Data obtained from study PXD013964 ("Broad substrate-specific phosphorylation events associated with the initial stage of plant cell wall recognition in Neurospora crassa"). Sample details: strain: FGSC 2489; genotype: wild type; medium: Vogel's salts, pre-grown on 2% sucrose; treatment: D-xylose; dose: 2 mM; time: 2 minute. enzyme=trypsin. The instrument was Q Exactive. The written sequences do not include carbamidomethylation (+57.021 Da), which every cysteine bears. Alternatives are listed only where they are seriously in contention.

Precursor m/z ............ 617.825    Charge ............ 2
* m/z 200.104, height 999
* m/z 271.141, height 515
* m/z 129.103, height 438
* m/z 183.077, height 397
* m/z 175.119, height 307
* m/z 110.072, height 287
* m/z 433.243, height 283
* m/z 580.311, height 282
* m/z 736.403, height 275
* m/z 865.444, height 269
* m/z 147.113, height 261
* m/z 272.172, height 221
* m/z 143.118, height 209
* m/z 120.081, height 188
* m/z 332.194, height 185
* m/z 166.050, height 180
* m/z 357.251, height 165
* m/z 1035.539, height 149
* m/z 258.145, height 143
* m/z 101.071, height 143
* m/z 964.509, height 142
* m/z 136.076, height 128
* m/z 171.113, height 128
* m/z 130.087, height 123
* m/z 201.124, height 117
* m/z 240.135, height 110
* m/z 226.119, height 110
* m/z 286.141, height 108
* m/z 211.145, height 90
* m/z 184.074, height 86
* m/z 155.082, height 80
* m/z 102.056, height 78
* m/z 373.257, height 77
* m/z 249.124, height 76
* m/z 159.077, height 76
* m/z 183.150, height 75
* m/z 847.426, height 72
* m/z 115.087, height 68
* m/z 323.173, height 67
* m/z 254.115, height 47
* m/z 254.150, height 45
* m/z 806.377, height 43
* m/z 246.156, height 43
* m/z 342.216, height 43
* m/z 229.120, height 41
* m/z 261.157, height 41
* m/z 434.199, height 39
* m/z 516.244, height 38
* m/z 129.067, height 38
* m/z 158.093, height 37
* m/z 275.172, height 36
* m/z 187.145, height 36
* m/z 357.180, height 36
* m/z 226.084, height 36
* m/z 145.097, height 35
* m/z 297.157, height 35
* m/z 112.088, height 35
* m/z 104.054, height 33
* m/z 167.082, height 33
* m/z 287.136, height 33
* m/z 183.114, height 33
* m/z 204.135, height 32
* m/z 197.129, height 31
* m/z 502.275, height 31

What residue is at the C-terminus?
It is lysine (K).

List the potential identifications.
AQAVEGVFTGQK - 99%

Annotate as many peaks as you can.
147.11 [y1]; 275.17 [y2]; 332.19 [y3]; 433.24 [y4]; 580.31 [y5]; 736.40 [y7]; 865.44 [y8]; 964.51 [y9]; 1035.54 [y10]; 200.10 [b2]; 271.14 [b3]; 129.10 [y1-18]; 130.09 [y1-17]; 258.15 [y2-17]; 847.43 [y8-18]; 183.08 [b2-17]; 254.12 [b3-17]; 143.12 [internal AV-28]; 159.08 [internal TG]; 171.11 [internal AV]; 201.12 [internal VE-28]; 229.12 [internal VE]; 249.12 [internal FT]; 286.14 [internal VEG]; 287.14 [internal TGQ]; 357.18 [internal AVEG]; 101.07 [Imm-Q]; 102.06 [Imm-E]; 120.08 [Imm-F]